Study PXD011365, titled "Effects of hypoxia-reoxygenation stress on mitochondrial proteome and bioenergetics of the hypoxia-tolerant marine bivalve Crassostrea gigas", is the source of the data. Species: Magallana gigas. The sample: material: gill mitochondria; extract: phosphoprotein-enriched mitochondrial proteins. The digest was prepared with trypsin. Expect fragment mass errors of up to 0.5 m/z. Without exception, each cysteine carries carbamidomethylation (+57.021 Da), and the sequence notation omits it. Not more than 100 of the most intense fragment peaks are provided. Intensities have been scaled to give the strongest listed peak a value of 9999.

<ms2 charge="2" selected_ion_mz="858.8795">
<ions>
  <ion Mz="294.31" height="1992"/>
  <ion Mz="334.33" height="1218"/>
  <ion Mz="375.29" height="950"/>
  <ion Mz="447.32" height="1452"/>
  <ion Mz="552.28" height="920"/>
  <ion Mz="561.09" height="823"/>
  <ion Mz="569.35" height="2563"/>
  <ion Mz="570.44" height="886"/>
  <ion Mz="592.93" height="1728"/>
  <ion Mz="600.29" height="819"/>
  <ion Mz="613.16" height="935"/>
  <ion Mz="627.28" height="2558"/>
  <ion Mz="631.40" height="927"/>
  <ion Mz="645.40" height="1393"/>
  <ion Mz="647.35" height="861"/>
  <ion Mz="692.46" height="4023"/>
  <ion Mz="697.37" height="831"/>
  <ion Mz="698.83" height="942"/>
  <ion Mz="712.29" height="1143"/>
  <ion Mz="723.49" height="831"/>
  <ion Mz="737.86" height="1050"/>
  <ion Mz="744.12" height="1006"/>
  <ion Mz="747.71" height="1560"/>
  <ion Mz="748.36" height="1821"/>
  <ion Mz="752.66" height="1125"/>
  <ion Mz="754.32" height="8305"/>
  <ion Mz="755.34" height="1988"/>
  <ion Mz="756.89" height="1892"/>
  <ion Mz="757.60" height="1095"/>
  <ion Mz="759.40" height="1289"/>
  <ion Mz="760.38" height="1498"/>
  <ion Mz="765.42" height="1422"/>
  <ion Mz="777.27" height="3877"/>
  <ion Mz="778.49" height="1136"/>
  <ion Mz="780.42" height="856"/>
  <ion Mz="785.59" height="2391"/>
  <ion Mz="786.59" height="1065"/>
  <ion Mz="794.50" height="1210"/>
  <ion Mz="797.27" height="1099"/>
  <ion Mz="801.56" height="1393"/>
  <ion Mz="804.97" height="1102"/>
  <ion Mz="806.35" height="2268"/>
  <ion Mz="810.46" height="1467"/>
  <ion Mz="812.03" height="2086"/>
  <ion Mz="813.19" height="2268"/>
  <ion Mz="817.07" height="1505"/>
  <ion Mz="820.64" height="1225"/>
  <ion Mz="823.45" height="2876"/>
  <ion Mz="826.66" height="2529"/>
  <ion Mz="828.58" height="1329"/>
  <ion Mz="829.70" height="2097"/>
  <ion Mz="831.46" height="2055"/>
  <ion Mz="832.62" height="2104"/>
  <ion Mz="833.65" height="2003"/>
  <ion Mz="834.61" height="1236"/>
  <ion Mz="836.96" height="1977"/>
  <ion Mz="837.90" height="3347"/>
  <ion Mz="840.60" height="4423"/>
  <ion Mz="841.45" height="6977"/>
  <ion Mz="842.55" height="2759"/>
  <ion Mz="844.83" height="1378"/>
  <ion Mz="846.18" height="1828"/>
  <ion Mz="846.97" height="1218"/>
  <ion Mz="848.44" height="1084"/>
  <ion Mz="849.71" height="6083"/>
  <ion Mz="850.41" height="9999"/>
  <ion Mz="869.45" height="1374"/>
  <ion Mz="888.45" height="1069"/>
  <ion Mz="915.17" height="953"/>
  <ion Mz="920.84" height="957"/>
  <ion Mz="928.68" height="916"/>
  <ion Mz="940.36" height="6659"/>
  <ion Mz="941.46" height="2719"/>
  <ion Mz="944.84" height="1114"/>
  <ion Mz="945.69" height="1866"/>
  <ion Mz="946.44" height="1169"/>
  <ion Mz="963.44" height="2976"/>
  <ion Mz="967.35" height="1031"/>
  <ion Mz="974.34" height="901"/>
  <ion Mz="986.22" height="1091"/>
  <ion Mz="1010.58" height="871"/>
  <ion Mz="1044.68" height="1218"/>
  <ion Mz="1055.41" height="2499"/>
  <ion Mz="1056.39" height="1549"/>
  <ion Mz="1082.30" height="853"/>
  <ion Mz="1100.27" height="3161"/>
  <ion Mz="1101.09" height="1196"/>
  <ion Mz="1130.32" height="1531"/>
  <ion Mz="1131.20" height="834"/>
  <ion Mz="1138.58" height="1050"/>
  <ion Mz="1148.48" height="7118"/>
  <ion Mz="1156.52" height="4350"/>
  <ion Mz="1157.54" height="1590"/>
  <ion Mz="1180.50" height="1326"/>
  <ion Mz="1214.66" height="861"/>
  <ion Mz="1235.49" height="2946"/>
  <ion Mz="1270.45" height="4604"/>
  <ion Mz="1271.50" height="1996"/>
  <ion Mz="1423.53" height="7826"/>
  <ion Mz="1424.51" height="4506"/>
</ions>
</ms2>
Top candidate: FGELNTDADGKCDFK
Certainty: confident, 99%
Other contenders: none in contention
PTMs: only the fixed ones | Molecular formula: C73H109N19O27S | Calculated monoisotopic mass: 1715.7461 Da | Intensity explained: 40% | Organism: Magallana gigas | Neutral mass: 1715.744 Da
Marked peaks: 569.35 [y4] | 697.37 [y5] | 754.32 [y6] | 869.45 [y7] | 940.36 [y8] | 1055.41 [y9] | 1156.52 [y10] | 1270.45 [y11] | 692.46 [y12 2+] | 756.89 [y13 2+] | 447.32 [b4] | 561.09 [b5] | 777.27 [b7] | 848.44 [b8] | 963.44 [b9] | 1148.48 [b11] | 1423.53 [b13] | 849.71 [precursor-H2O 2+] | 570.44 [y4 isotope] | 755.34 [y6 isotope] | 941.46 [y8 isotope] | 1056.39 [y9 isotope] | 1157.54 [y10 isotope] | 1271.50 [y11 isotope] | 1424.51 [b13 isotope]